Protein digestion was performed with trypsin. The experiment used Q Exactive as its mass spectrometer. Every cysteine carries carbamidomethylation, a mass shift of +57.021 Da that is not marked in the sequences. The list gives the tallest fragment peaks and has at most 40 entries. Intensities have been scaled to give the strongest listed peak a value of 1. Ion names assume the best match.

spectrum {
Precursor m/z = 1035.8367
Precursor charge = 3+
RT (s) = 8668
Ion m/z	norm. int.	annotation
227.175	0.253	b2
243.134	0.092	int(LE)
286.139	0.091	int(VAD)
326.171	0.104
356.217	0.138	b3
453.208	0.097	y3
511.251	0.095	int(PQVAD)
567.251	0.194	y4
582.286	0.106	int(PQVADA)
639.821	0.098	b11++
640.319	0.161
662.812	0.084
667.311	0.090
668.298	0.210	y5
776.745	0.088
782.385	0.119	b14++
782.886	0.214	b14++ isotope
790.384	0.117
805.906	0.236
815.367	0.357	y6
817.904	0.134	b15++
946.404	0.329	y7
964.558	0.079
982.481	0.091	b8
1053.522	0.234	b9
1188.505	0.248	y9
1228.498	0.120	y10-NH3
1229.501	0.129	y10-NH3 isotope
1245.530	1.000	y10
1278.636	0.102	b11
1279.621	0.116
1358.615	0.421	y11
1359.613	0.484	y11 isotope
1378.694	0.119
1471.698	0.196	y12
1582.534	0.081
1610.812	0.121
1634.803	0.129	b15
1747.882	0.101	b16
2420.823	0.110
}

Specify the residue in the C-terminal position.
The residue is arginine (R).

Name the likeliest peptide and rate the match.
* LLEMNLMHAPQVADAILGNQMFTNYDR - firm

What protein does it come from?
Clathrin heavy chain (cltca, A0A671V0B5), residues 585 to 611.

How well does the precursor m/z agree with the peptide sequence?
Error in ppm: 0.0 (calculated m/z 1035.8367).

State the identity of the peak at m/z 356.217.
The ion b3 gives the peak at m/z 356.217; it corresponds to the first 3 residues (LLE), charge 1+.

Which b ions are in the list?
b2, b3, b8, b9, b11, b14, b15 and b16.